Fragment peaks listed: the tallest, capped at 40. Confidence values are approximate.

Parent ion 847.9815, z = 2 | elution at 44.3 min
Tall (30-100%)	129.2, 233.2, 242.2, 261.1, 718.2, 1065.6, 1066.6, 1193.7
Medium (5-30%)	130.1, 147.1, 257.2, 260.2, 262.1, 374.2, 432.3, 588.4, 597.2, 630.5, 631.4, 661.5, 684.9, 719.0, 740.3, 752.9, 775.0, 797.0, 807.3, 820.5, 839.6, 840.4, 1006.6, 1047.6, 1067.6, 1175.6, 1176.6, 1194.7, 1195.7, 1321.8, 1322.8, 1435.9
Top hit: FIIKKPEMFETAIK 99%
Modified residues: none
Molecular formula: C81H131N17O20S
Error: +0.4 ppm
Matched intensity: 67%
Bonds covered: 7 of 13
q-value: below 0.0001
Source protein: General transcription factor II-I (Gtf2i, Q9ESZ8)
Species: Mus musculus
Observed mass: 1693.948 Da
Residues whose order the peaks leave open: F1-I2, P6-E10, T11-A12
Fragment assignments: y1-18 = 129.2 | y1 = 147.1 | a2 = 233.2 | y2-18 = 242.2 | y2 = 260.2 | b2 = 261.1 | b3 = 374.2 | y4 = 432.3 | y10-18^2 = 588.4 | y10^2 = 597.2 | b5 = 630.5 | y11^2 = 661.5 | y12^2 or b12^2 = 718.2 | y9-18 = 1047.6 | y9 = 1065.6 | y9+i = 1066.6 | y10-18 = 1175.6 | y10 = 1193.7 | y10+i = 1194.7 | y11 = 1321.8 | b12 = 1435.9

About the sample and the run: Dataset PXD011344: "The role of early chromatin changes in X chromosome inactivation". Organism of origin: Mus musculus. Sample conditions: strain: TX1072 female embryonic stem cell line or derived clone; material: embryonic stem cell nuclear extract; extract: anti-FLAG immunoprecipitation, on-bead digest. The digesting enzyme was trypsin. Setup: Orbitrap Fusion, HCD. Expect fragment mass errors of up to 0.5 m/z.